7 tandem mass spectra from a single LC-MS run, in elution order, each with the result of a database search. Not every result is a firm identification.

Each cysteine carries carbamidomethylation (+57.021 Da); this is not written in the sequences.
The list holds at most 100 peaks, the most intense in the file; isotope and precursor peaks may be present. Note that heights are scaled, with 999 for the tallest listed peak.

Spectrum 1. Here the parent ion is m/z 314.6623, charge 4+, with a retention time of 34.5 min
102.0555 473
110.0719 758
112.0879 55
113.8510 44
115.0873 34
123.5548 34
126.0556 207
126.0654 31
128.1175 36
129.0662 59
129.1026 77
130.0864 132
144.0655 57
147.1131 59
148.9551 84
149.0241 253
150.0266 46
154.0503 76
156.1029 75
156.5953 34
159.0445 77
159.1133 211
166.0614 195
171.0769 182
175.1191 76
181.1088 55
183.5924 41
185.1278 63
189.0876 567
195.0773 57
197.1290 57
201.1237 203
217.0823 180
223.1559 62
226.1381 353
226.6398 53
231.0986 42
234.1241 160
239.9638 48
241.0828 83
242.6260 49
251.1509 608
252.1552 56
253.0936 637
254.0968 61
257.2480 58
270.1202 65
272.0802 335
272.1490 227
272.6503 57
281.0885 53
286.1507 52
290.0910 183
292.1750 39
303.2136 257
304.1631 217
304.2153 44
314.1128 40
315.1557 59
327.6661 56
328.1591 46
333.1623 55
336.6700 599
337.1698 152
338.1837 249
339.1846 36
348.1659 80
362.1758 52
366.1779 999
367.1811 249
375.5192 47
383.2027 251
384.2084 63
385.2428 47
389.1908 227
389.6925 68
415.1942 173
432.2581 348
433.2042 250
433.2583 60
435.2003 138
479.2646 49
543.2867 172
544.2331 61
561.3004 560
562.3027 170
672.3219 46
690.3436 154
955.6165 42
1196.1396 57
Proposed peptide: IHDISEEERK (very high)
Modified residues: none
Precursor error: -0.3 ppm
Backbone bonds with an ion: 8 of 9
Fragment matches:
147.1131,y(1)
303.2136,y(2)
432.2581,y(3)
561.3004,y(4)
690.3436,y(5)
389.1908,y(6)^2+
251.1509,b(2)
366.1779,b(3)
183.5924,b(3)^2+
479.2646,b(4)
129.1026,y(1)-H2O
130.0864,y(1)-NH3
543.2867,y(4)-H2O
272.1490,y(4)-H2O^2+
336.6700,y(5)-H2O^2+
223.1559,a(2)
338.1837,a(3)
189.0876,internal SE-CO
201.1237,internal IS
217.0823,internal SE
253.0936,internal HD
286.1507,internal ER
415.1942,internal EER
102.0555,immonium E
110.0719,immonium H
112.0879,immonium R-NH3
252.1552,b(2) iso1
254.0968,internal HD iso1
272.6503,y(4)-H2O^2+ iso1
304.2153,y(2) iso1
337.1698,y(5)-H2O^2+ iso1
339.1846,a(3) iso1
367.1811,b(3) iso1
389.6925,y(6)^2+ iso1
433.2583,y(3) iso1
562.3027,y(4) iso1

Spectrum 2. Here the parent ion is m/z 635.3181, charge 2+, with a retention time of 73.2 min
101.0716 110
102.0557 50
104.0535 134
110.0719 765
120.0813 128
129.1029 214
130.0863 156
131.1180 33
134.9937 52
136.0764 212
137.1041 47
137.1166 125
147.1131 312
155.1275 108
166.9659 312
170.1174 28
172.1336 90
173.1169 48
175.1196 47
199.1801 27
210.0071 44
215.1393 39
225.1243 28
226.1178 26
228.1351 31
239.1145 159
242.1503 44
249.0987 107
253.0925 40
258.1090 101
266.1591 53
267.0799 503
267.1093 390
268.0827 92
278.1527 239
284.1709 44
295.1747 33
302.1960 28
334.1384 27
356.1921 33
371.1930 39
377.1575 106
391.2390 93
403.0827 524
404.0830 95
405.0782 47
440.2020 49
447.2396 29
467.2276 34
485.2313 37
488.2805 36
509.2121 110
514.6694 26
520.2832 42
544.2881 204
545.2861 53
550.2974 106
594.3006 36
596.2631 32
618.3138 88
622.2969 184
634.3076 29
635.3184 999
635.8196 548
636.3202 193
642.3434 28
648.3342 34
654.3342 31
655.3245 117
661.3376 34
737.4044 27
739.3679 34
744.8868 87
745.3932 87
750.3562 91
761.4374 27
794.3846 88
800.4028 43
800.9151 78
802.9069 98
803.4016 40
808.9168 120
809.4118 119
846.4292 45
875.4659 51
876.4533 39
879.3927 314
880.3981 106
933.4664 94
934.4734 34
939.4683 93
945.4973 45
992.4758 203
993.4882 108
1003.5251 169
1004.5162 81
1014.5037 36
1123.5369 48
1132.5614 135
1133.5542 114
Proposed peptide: HEQNIQELMK (very high)
Modified residues: none
Precursor error: +2.6 ppm
Backbone bonds with an ion: 9 of 9
Fragment matches:
147.1131,y(1)
278.1527,y(2)
391.2390,y(3)
520.2832,y(4)
648.3342,y(5)
875.4659,y(7)
1003.5251,y(8)
1132.5614,y(9)
267.1093,b(2)
509.2121,b(4)
622.2969,b(5)
750.3562,b(6)
879.3927,b(7)
440.2020,b(7)^2+
992.4758,b(8)
1123.5369,b(9)
129.1029,y(1)-H2O
130.0863,y(1)-NH3
249.0987,b(2)-H2O
377.1575,b(3)-H2O
239.1145,a(2)
594.3006,a(5)
635.3184,precursor^2+
228.1351,internal NI
242.1503,internal IQ
258.1090,internal EQ
356.1921,internal QNI
371.1930,internal IQE
101.0716,immonium Q
102.0557,immonium E
104.0535,immonium M
110.0719,immonium H
635.8196,precursor^2+ iso1
636.3202,precursor^2+ iso2
880.3981,b(7) iso1

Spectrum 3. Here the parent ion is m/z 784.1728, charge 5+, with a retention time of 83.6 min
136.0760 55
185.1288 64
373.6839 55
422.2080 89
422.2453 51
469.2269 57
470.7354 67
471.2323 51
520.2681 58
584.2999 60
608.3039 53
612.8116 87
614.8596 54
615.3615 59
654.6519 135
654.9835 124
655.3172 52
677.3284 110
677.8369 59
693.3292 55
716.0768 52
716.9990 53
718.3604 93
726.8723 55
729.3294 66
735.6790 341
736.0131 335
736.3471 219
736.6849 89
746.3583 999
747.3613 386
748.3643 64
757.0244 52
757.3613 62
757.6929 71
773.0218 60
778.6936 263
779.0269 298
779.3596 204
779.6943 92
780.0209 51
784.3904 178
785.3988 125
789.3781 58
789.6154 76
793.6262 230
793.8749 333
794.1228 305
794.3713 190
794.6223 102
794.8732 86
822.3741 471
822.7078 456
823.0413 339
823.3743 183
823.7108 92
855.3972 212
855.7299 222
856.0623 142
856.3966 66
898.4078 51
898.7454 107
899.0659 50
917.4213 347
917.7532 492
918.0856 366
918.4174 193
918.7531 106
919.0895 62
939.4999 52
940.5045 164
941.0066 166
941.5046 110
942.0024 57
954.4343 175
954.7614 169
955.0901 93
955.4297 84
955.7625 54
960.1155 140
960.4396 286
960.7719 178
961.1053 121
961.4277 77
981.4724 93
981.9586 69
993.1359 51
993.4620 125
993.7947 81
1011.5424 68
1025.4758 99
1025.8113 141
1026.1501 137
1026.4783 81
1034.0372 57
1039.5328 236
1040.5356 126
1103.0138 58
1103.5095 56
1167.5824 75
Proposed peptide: RPQYSNPPVQGEVMEGADNQGAGEQGRPVRQN[+0.9840]MYR (low); or RPQYSNPPVQGEVMEGADNQGAGEQ[+0.9840]GRPVRQNMYR (very low); or RPQYSNPPVQGEVMEGADNQGAGEQGRPVRQ[+0.9840]NMYR (very low)
Fragment matches for the first candidate:
469.2269,y(3)
981.4724,y(17)^2+
654.6519,y(17)^3+
1103.0138,y(20)^2+
735.6790,y(20)^3+
778.6936,y(21)^3+
822.3741,y(22)^3+
855.3972,y(23)^3+
898.4078,y(24)^3+
917.4213,y(25)^3+
960.1155,y(26)^3+
993.1359,y(27)^3+
1025.4758,y(28)^3+
746.3583,b(6)
373.6839,b(6)^2+
422.2080,b(7)^2+
470.7354,b(8)^2+
1039.5328,b(9)
520.2681,b(9)^2+
1167.5824,b(10)
584.2999,b(10)^2+
612.8116,b(11)^2+
677.3284,b(12)^2+
726.8723,b(13)^2+
729.3294,b(6)-NH3
718.3604,b(13)-NH3^2+
1011.5424,a(9)
471.2323,internal EQGR
608.3039,internal PPVQGE
136.0760,immonium Y
654.9835,y(17)^3+ iso1
655.3172,y(17)^3+ iso2
736.0131,y(20)^3+ iso1
736.3471,y(20)^3+ iso2
736.6849,y(20)^3+ iso3
747.3613,b(6) iso1
748.3643,b(6) iso2
779.0269,y(21)^3+ iso1
779.3596,y(21)^3+ iso2
779.6943,y(21)^3+ iso3
822.7078,y(22)^3+ iso1
823.0413,y(22)^3+ iso2
823.3743,y(22)^3+ iso3
855.7299,y(23)^3+ iso1
856.0623,y(23)^3+ iso2
856.3966,y(23)^3+ iso3
898.7454,y(24)^3+ iso1
917.7532,y(25)^3+ iso1
918.0856,y(25)^3+ iso2
918.4174,y(25)^3+ iso3
993.4620,y(27)^3+ iso1
993.7947,y(27)^3+ iso2
1025.8113,y(28)^3+ iso1
1026.1501,y(28)^3+ iso2
1026.4783,y(28)^3+ iso3
1040.5356,b(9) iso1
1103.5095,y(20)^2+ iso1

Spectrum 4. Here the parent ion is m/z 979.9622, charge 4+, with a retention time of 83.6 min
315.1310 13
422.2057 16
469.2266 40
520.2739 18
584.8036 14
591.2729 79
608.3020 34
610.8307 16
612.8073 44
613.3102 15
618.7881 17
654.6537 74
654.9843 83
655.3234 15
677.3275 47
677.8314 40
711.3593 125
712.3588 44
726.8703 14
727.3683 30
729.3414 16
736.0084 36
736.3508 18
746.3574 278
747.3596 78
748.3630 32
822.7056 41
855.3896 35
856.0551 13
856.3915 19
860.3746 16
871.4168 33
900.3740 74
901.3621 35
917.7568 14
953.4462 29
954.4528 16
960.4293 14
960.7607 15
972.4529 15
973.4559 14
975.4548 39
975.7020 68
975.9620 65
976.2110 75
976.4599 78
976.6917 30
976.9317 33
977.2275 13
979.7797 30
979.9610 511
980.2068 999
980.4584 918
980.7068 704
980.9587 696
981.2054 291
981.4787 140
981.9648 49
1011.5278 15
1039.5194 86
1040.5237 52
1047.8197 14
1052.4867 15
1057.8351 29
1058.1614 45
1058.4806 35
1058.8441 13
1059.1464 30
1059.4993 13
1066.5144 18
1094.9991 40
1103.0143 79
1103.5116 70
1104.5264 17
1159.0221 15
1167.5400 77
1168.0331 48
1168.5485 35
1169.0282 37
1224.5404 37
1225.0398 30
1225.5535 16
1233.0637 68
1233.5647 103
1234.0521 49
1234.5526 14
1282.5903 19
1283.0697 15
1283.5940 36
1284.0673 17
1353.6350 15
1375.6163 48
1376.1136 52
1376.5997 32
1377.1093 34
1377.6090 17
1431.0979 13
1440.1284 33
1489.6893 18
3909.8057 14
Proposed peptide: RPQYSNPPVQGEVMEGADNQGAGEQGRPVRQN[+0.9840]MYR (low); or RPQYSNPPVQGEVMEGADNQGAGEQGRPVRQ[+0.9840]NMYR (very low); or RPQYSNPPVQGEVMEGADNQGAGEQ[+0.9840]GRPVRQNMYR (very low); or RPQYSNPPVQGEVMEGADNQ[+0.9840]GAGEQGRPVRQNMYR (very low)
Fragment matches for the first candidate:
469.2266,y(3)
610.8307,y(9)^2+
654.6537,y(17)^3+
1103.0143,y(20)^2+
1167.5400,y(21)^2+
1233.0637,y(22)^2+
1282.5903,y(23)^2+
855.3896,y(23)^3+
1375.6163,y(25)^2+
1057.8351,y(29)^3+
746.3574,b(6)
422.2057,b(7)^2+
1039.5194,b(9)
520.2739,b(9)^2+
612.8073,b(11)^2+
1353.6350,b(12)
677.3275,b(12)^2+
726.8703,b(13)^2+
972.4529,y(17)-H2O^2+
1159.0221,y(21)-NH3^2+
1224.5404,y(22)-NH3^2+
729.3414,b(6)-NH3
975.4548,precursor-H2O^4+
975.7020,precursor-NH3^4+
979.9610,precursor^4+
315.1310,internal QGE
608.3020,internal PPVQGE
613.3102,b(11)^2+ iso1
654.9843,y(17)^3+ iso1
655.3234,y(17)^3+ iso2
677.8314,b(12)^2+ iso1
747.3596,b(6) iso1
748.3630,b(6) iso2
980.2068,precursor^4+ iso1
980.4584,precursor^4+ iso2
980.7068,precursor^4+ iso3
1040.5237,b(9) iso1
1058.1614,y(29)^3+ iso1
1103.5116,y(20)^2+ iso1
1168.0331,y(21)^2+ iso1
1225.0398,y(22)-NH3^2+ iso1
1233.5647,y(22)^2+ iso1
1376.1136,y(25)^2+ iso1

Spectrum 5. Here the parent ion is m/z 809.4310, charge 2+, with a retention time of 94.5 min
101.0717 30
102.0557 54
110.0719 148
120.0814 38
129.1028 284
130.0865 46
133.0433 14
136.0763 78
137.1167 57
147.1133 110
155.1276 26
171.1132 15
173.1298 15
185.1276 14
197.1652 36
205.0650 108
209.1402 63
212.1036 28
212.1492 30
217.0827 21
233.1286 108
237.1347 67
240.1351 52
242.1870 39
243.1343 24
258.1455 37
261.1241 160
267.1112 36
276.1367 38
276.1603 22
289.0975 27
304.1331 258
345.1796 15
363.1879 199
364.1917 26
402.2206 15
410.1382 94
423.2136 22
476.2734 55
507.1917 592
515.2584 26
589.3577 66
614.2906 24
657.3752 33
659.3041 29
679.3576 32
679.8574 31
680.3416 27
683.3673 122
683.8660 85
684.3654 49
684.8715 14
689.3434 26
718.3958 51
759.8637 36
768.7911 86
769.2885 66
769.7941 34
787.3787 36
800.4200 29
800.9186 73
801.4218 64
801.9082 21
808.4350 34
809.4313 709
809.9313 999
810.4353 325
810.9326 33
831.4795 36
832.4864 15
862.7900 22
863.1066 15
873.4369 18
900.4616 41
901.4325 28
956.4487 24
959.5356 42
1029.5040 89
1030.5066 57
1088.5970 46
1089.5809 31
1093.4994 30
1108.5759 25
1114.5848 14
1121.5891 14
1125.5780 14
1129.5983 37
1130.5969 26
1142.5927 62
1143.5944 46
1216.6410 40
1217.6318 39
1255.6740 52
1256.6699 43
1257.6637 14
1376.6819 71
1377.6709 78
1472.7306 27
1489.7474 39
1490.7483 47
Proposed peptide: KLCQEQLELLSEK (very high)
Modified residues: only the fixed ones
Precursor error: +1.9 ppm
Backbone bonds with an ion: 12 of 12
Fragment matches:
147.1133,y(1)
276.1603,y(2)
363.1879,y(3)
476.2734,y(4)
589.3577,y(5)
718.3958,y(6)
831.4795,y(7)
959.5356,y(8)
1088.5970,y(9)
1216.6410,y(10)
1376.6819,y(11)
1489.7474,y(12)
242.1870,b(2)
402.2206,b(3)
787.3787,b(6)
900.4616,b(7)
1029.5040,b(8)
515.2584,b(8)^2+
1142.5927,b(9)
1255.6740,b(10)
129.1028,y(1)-H2O
130.0865,y(1)-NH3
258.1455,y(2)-H2O
345.1796,y(3)-H2O
1472.7306,y(12)-NH3
1125.5780,b(9)-NH3
800.4200,precursor-H2O^2+
800.9186,precursor-NH3^2+
809.4313,precursor^2+
101.0717,immonium Q
102.0557,immonium E
133.0433,immonium C(cam)
364.1917,y(3) iso1
801.4218,precursor-NH3^2+ iso1
809.9313,precursor^2+ iso1
810.4353,precursor^2+ iso2
810.9326,precursor^2+ iso3
832.4864,y(7) iso1
1030.5066,b(8) iso1
1143.5944,b(9) iso1
1256.6699,b(10) iso1
1257.6637,b(10) iso2
1490.7483,y(12) iso1

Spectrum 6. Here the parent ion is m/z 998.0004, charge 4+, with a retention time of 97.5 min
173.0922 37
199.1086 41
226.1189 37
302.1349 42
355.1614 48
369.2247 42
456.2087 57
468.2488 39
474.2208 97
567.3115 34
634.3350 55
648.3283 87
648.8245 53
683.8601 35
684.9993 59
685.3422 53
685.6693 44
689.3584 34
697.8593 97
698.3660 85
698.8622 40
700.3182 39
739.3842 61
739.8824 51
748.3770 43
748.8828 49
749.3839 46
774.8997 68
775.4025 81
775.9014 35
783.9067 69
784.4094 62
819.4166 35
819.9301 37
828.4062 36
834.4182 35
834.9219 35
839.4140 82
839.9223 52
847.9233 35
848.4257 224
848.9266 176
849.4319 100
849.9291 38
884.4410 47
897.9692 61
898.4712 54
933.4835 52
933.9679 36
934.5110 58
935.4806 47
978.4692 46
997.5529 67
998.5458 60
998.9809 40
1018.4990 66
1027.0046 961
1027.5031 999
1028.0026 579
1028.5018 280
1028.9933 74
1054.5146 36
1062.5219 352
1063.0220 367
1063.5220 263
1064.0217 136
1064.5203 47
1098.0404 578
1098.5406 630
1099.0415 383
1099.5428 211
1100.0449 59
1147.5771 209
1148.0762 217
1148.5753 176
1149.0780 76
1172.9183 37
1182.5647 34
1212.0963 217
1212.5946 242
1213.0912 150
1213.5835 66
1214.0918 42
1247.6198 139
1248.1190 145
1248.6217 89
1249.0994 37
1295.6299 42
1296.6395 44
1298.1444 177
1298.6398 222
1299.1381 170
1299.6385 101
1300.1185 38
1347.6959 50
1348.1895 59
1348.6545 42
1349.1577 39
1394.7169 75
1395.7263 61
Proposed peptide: TPTSSPEKPQELVTAEVAAPSTSSSATSSPEGPSPARPPR (very high)
Modified residues: none
Precursor error: +1.6 ppm
Backbone bonds with an ion: 18 of 39
Fragment matches:
369.2247,y(3)
934.5110,y(9)
884.4410,y(18)^2+
978.4692,y(20)^2+
1027.0046,y(21)^2+
684.9993,y(21)^3+
1062.5219,y(22)^2+
1098.0404,y(23)^2+
1147.5771,y(24)^2+
1212.0963,y(25)^2+
1247.6198,y(26)^2+
1298.1444,y(27)^2+
1347.6959,y(28)^2+
1054.5146,y(32)^3+
1296.6395,y(39)^3+
199.1086,b(2)
474.2208,b(5)
700.3182,b(7)
828.4062,b(8)
1182.5647,b(11)
1295.6299,b(12)
648.3283,b(12)^2+
1394.7169,b(13)
697.8593,b(13)^2+
748.3770,b(14)^2+
783.9067,b(15)^2+
848.4257,b(16)^2+
897.9692,b(17)^2+
933.4835,b(18)^2+
1018.4990,y(21)-NH3^2+
456.2087,b(5)-H2O
689.3584,b(13)-NH3^2+
739.3842,b(14)-H2O^2+
774.8997,b(15)-H2O^2+
775.4025,b(15)-NH3^2+
839.4140,b(16)-H2O^2+
173.0922,internal TA
226.1189,internal PQ
302.1349,internal TAE
355.1614,internal PQE
468.2488,internal PQEL
567.3115,internal PQELV
648.8245,b(12)^2+ iso1
698.3660,b(13)^2+ iso1
698.8622,b(13)^2+ iso2
739.8824,b(14)-H2O^2+ iso1
748.8828,b(14)^2+ iso1
749.3839,b(14)^2+ iso2
775.9014,b(15)-NH3^2+ iso1
784.4094,b(15)^2+ iso1
839.9223,b(16)-H2O^2+ iso1
848.9266,b(16)^2+ iso1
849.4319,b(16)^2+ iso2
849.9291,b(16)^2+ iso3
898.4712,b(17)^2+ iso1
1027.5031,y(21)^2+ iso1
1028.0026,y(21)^2+ iso2
1028.5018,y(21)^2+ iso3
1063.0220,y(22)^2+ iso1
1063.5220,y(22)^2+ iso2
1064.0217,y(22)^2+ iso3
1098.5406,y(23)^2+ iso1
1099.0415,y(23)^2+ iso2
1099.5428,y(23)^2+ iso3
1148.0762,y(24)^2+ iso1
1148.5753,y(24)^2+ iso2
1149.0780,y(24)^2+ iso3
1212.5946,y(25)^2+ iso1
1213.0912,y(25)^2+ iso2
1213.5835,y(25)^2+ iso3
1248.1190,y(26)^2+ iso1
1248.6217,y(26)^2+ iso2
1298.6398,y(27)^2+ iso1
1299.1381,y(27)^2+ iso2
1299.6385,y(27)^2+ iso3
1348.1895,y(28)^2+ iso1
1395.7263,b(13) iso1

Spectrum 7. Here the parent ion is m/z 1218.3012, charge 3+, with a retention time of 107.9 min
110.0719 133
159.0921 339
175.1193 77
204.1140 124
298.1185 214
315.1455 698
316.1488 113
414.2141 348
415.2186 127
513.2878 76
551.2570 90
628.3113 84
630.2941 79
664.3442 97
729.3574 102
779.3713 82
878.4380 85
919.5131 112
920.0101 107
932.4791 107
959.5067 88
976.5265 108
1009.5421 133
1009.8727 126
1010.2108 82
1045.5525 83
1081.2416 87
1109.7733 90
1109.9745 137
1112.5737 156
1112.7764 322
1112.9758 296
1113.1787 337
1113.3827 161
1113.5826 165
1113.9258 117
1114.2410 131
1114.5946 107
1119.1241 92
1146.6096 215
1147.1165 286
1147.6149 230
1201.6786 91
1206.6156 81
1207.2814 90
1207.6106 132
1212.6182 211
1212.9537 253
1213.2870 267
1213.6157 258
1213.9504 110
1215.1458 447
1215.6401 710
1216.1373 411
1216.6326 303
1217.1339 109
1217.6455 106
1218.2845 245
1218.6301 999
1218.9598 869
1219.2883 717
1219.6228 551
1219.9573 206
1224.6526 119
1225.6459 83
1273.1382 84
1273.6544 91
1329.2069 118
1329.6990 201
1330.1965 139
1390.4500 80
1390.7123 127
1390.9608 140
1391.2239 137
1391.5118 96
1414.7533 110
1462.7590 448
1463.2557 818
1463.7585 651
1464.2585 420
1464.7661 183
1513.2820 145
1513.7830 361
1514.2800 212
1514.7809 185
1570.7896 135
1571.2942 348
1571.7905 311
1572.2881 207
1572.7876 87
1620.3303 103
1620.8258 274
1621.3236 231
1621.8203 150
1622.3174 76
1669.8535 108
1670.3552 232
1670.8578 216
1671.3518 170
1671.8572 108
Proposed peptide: WQVVDTPGILDHPLEDRNTIEMQAITALAHLR (high)
Modified residues: none
Precursor error: -0.4 ppm
Backbone bonds with an ion: 10 of 31
Fragment matches:
175.1193,y(1)
919.5131,y(16)^2+
1146.6096,y(20)^2+
1215.1458,y(21)^2+
1329.2069,y(23)^2+
1462.7590,y(26)^2+
1513.2820,y(27)^2+
1570.7896,y(28)^2+
1620.3303,y(29)^2+
1669.8535,y(30)^2+
1113.5826,y(30)^3+
315.1455,b(2)
414.2141,b(3)
513.2878,b(4)
628.3113,b(5)
729.3574,b(6)
298.1185,b(2)-NH3
1206.6156,b(11)-H2O
1513.7830,b(27)-H2O^2+
1212.6182,precursor-NH3^3+
316.1488,internal VDT
415.2186,internal VVDT
110.0719,immonium H
159.0921,immonium W
920.0101,y(16)^2+ iso1
1113.9258,y(30)^3+ iso1
1147.1165,y(20)^2+ iso1
1147.6149,y(20)^2+ iso2
1212.9537,precursor-NH3^3+ iso1
1213.2870,precursor-NH3^3+ iso2
1213.6157,precursor-NH3^3+ iso3
1215.6401,y(21)^2+ iso1
1216.1373,y(21)^2+ iso2
1216.6326,y(21)^2+ iso3
1329.6990,y(23)^2+ iso1
1330.1965,y(23)^2+ iso2
1463.2557,y(26)^2+ iso1
1463.7585,y(26)^2+ iso2
1464.2585,y(26)^2+ iso3
1514.2800,b(27)-H2O^2+ iso1
1514.7809,b(27)-H2O^2+ iso2
1571.2942,y(28)^2+ iso1
1571.7905,y(28)^2+ iso2
1572.2881,y(28)^2+ iso3
1620.8258,y(29)^2+ iso1
1621.3236,y(29)^2+ iso2
1621.8203,y(29)^2+ iso3
1670.3552,y(30)^2+ iso1
1670.8578,y(30)^2+ iso2
1671.3518,y(30)^2+ iso3

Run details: In terms of species, the sample is from Homo sapiens. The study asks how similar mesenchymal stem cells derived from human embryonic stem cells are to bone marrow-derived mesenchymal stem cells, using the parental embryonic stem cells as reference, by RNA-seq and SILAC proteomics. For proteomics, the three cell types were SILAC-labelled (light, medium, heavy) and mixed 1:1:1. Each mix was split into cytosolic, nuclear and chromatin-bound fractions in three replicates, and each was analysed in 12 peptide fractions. Recorded for this sample: material: cultured cells; method: SILAC triplex (light, medium, heavy), Q Exactive HCD DDA; mixed cell types: embryonic stem cells, embryonic stem cell-derived MSC, bone marrow-derived MSC; extract: chromatin-bound protein fraction; fraction: 3. Protease: trypsin. Peptides were fragmented with HCD.